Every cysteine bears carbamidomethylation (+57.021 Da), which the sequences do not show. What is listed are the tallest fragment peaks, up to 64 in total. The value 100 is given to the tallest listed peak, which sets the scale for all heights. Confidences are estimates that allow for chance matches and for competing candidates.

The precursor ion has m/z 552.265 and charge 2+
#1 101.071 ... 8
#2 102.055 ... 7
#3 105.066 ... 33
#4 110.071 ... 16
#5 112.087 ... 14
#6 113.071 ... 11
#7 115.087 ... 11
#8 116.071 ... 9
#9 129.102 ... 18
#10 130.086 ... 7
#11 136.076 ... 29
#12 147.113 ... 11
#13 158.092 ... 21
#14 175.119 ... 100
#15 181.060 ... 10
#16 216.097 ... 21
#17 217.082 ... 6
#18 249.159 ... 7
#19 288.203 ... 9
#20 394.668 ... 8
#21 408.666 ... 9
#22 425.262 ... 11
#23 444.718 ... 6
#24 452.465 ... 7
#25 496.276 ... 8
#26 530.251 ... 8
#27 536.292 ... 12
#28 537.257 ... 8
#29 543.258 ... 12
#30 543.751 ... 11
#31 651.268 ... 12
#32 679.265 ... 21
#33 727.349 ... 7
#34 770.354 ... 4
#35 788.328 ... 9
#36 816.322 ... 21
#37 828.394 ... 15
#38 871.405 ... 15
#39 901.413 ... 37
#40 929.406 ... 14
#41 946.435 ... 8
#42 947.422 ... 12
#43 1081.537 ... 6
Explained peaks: no assignments
Matches: no peptide assigned

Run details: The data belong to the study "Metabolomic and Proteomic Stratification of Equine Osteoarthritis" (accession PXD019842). The sample derives from Equus caballus. The sample: material: synovial fluid; extract: ProteoMiner depleted. Proteolytic enzyme: trypsin. Acquisition was done on Q Exactive.